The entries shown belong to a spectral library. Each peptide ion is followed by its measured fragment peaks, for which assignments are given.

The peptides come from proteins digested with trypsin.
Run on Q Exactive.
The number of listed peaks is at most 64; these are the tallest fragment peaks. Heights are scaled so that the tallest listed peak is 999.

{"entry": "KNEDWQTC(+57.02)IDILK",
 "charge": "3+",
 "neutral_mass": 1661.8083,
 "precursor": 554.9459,
 "mass": [101.069, 102.056, 110.072, 119.082, 129.066, 129.103, 130.066, 130.087, 132.082, 133.043, 136.076, 147.113, 159.092, 167.082, 170.061, 175.120, 180.082, 187.087, 199.108, 201.124, 216.098, 226.119, 229.118, 239.155, 242.186, 243.147, 244.094, 244.166, 246.128, 260.198, 262.086, 274.122, 342.205, 354.179, 355.106, 355.162, 359.120, 372.188, 373.282, 389.150, 424.184, 441.209, 469.208, 470.189, 474.239, 487.216, 488.309, 490.198, 500.198, 502.232, 504.242, 543.324, 583.222, 601.392, 628.262, 645.300, 655.269, 673.295, 690.324, 694.423, 761.424, 801.351, 855.445, 862.473],
 "RelativeIntensity": [265, 84, 230, 112, 105, 872, 999, 390, 129, 235, 83, 524, 984, 82, 99, 110, 66, 136, 57, 162, 73, 106, 201, 138, 58, 115, 208, 96, 237, 398, 317, 155, 111, 89, 79, 63, 167, 153, 215, 523, 54, 59, 70, 111, 70, 560, 341, 278, 75, 116, 68, 66, 63, 246, 214, 433, 190, 371, 300, 69, 270, 78, 76, 403],
 "annotation": ["", "immonium E", "", "", "", "y1-H2O", "", "y1-NH3", "", "immonium C(cam)", "", "y1", "immonium W", "", "", "", "", "", "", "", "", "b2-NH3", "", "", "y2-H2O", "b2", "", "", "", "y2", "", "", "int IDI", "b3-H2O", "", "b3-NH3", "int NED", "b3", "y3", "int C(+57.02)ID", "", "", "b4-H2O", "b4-NH3", "", "b4", "y4", "int TC(+57.02)ID", "", "int C(+57.02)IDI", "", "", "", "y5", "", "a5", "", "b5", "", "", "y6", "b6", "", "y7"]}
Conf.: firm

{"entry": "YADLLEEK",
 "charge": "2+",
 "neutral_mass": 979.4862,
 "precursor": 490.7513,
 "mass": [102.055, 115.087, 119.050, 120.081, 128.107, 130.087, 136.076, 140.082, 147.113, 159.077, 162.092, 171.077, 173.129, 175.119, 199.181, 201.123, 207.113, 215.139, 227.176, 229.119, 229.155, 235.107, 238.800, 243.133, 253.166, 255.146, 257.197, 258.145, 270.192, 272.172, 276.156, 279.135, 294.148, 300.155, 301.187, 304.391, 314.206, 328.058, 342.202, 350.133, 355.200, 387.187, 388.223, 442.596, 459.293, 472.906, 496.286, 514.295, 518.284, 547.195, 553.264, 601.329, 602.341, 662.366, 664.359, 715.431, 725.383, 726.373, 746.390, 812.640, 940.449],
 "RelativeIntensity": [24, 35, 38, 88, 16, 16, 999, 19, 71, 20, 21, 23, 690, 57, 96, 252, 239, 16, 34, 81, 19, 29, 16, 28, 94, 68, 132, 91, 28, 166, 33, 177, 46, 23, 41, 19, 34, 18, 33, 25, 21, 99, 56, 35, 52, 20, 122, 20, 23, 21, 72, 83, 111, 22, 24, 79, 26, 28, 27, 25, 27],
 "annotation": ["immonium E", "", "", "", "", "y1-NH3", "immonium Y", "", "y1", "", "", "", "", "", "", "", "a2", "", "", "", "", "b2", "", "", "", "", "", "y2-H2O", "", "", "y2", "", "", "int ADL", "", "", "", "", "int DLL", "b3", "", "y3-H2O", "", "", "", "", "", "", "y4", "", "", "", "", "", "", "", "", "", "y6", "", ""]}
Conf.: good

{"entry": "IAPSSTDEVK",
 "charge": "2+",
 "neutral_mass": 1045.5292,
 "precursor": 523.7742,
 "mass": [102.055, 129.103, 130.087, 136.076, 141.103, 143.082, 147.113, 157.097, 157.134, 167.082, 175.120, 185.093, 185.129, 191.086, 201.088, 203.103, 216.096, 217.083, 219.080, 228.171, 245.076, 246.182, 254.114, 257.161, 258.145, 280.686, 284.124, 286.104, 302.058, 304.115, 346.125, 355.162, 357.213, 362.205, 368.215, 375.224, 391.145, 419.161, 424.183, 433.157, 442.500, 443.189, 452.178, 464.286, 484.168, 488.198, 490.249, 502.178, 504.234, 506.299, 520.189, 591.299, 599.231, 601.115, 617.242, 678.329, 716.319, 741.815, 747.351, 765.363, 775.338, 826.391, 862.413, 1076.749],
 "RelativeIntensity": [71, 428, 284, 83, 43, 620, 350, 354, 387, 104, 155, 167, 175, 259, 41, 27, 33, 41, 45, 30, 54, 303, 58, 33, 67, 27, 40, 31, 29, 32, 107, 44, 69, 42, 34, 57, 29, 27, 50, 62, 26, 69, 26, 48, 30, 154, 29, 44, 45, 32, 49, 47, 41, 37, 188, 390, 31, 34, 49, 999, 31, 72, 841, 37],
 "annotation": ["immonium E", "y1-H2O", "y1-NH3", "", "", "", "y1", "int PS-CO", "a2", "int PS-H2O", "", "int PS", "b2", "", "", "", "", "int TD", "", "y2-H2O", "int DE", "y2", "", "", "", "", "", "int STD-H2O", "", "int STD", "int TDE", "", "y3-H2O", "", "", "y3", "int SSTD", "", "", "int STDE", "", "", "", "", "", "int PSSTD", "y4", "", "", "", "", "y5", "", "", "int PSSTDE", "y6", "", "", "y7-H2O", "y7", "", "", "y8", ""]}
Conf.: firm

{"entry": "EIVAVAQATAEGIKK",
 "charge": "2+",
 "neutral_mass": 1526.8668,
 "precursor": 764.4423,
 "mass": [120.081, 129.066, 129.103, 136.664, 143.119, 147.113, 171.113, 175.119, 175.590, 187.143, 197.129, 215.140, 226.083, 226.120, 243.134, 275.208, 296.197, 300.157, 324.191, 342.203, 395.229, 406.094, 413.239, 442.374, 817.475, 888.923, 1016.581, 1115.635, 1186.673, 1236.254],
 "RelativeIntensity": [108, 65, 733, 57, 128, 135, 261, 297, 55, 57, 204, 999, 70, 75, 844, 88, 82, 72, 532, 340, 127, 70, 356, 86, 152, 98, 748, 112, 181, 112],
 "annotation": ["", "", "y1-H2O", "", "int VA-CO", "y1", "int VA", "", "", "", "", "a2", "", "", "b2", "y2", "", "int EGI", "b3-H2O", "b3", "b4-H2O", "", "b4", "", "y8", "", "y10", "y11", "y12", ""]}
Conf.: firm

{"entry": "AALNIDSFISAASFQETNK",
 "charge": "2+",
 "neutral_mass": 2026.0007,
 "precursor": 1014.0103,
 "mass": [101.072, 115.087, 120.081, 129.103, 130.086, 133.043, 136.076, 143.082, 147.113, 157.134, 159.076, 183.113, 183.149, 185.129, 195.077, 200.140, 201.123, 207.114, 211.144, 227.101, 228.135, 230.115, 235.108, 241.082, 256.165, 258.108, 261.157, 276.134, 294.180, 299.137, 299.171, 325.188, 327.168, 330.180, 331.146, 332.124, 341.218, 342.216, 353.182, 362.203, 370.210, 405.178, 438.272, 442.308, 461.677, 473.241, 483.292, 491.245, 572.259, 595.274, 602.279, 619.304, 685.350, 703.312, 766.372, 853.405, 924.436, 995.474, 1082.514, 1084.500, 1195.594, 1273.953, 1544.727, 1545.713],
 "RelativeIntensity": [111, 88, 499, 338, 91, 99, 92, 289, 172, 75, 52, 105, 74, 175, 59, 487, 70, 55, 230, 60, 999, 66, 53, 70, 265, 161, 189, 98, 79, 63, 287, 171, 84, 76, 61, 97, 121, 80, 110, 293, 409, 61, 132, 149, 56, 83, 113, 251, 54, 82, 180, 237, 72, 67, 230, 206, 411, 268, 698, 77, 111, 77, 96, 119],
 "annotation": ["immonium Q", "a2", "immonium F", "y1-H2O", "y1-NH3", "", "", "b2", "y1", "int AL-CO", "int SA", "int IS-H2O", "", "int AL", "", "int LN-CO", "int IS", "int SF-CO", "", "", "int LN", "int SAA", "int SF", "", "b3", "int QE", "y2", "int FQ", "", "", "int ALN", "", "", "", "", "", "int LNI", "a4", "b4-NH3", "y3", "b4", "int FQE", "", "", "", "", "b5", "y4", "", "", "y5-NH3", "y5", "b7", "", "y6", "y7", "y8", "y9", "y10", "", "y11", "", "y14", ""]}
Conf.: firm